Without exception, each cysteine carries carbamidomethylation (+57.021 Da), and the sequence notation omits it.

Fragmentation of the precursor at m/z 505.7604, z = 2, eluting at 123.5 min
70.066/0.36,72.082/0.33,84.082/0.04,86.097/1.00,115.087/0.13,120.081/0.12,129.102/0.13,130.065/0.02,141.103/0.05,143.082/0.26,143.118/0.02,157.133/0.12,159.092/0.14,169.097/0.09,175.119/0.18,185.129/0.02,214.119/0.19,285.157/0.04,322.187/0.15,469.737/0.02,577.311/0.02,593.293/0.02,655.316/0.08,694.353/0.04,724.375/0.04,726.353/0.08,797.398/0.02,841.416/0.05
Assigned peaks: y1 +R = 175.119, y2 +F = 322.187, y5 +FAD = 655.316, y6 +A = 726.353, y7 +A = 797.398, b2 +AA = 143.082, b3 +A = 214.119, b4 +A = 285.157, a2 = 115.087, immonium F = 120.081
Possible sequences:
1. AAAAAFADFR 90%
PTMs: none; Calculated mass: 1009.4981 Da; Matched intensity: 34%; Cleavages seen: 6 of 9; Protein: 2,5-dioxovalerate dehydrogenase (PP_3602, Q88GW5); Protein positions: 51-60; Precursor neutral mass: 1009.506 Da

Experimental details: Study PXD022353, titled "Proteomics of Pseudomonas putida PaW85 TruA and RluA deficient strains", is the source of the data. This sample is of Pseudomonas putida KT2440 origin. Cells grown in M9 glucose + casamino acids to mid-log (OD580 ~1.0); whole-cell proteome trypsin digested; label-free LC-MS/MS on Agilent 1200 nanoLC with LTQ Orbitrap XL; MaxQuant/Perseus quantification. Sample conditions: strain: PaW85 (KT2440 isogenic); material: whole cells; genotype: rluA deletion; medium: M9 glucose + casamino acids; time: mid-log phase. Cleavage enzyme: trypsin. The instrument used was LTQ Orbitrap XL.